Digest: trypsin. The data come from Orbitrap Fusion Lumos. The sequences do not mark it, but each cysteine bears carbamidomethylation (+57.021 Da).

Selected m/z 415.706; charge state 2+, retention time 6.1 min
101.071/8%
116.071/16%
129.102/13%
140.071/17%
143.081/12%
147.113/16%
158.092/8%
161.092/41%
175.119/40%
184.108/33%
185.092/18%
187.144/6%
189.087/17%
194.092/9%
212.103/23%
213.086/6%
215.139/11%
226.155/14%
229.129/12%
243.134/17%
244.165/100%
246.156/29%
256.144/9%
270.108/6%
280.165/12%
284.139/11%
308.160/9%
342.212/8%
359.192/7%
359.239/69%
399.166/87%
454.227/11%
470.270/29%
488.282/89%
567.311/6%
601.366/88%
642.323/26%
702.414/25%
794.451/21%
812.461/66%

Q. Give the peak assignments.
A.
244.17	y2
161.09	a2
642.32	y5
189.09	b2
147.11	y1
226.16	y2-H2O
129.10	y1-H2O
359.19	y3

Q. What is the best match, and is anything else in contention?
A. TSPWDPK (confidence 0.95)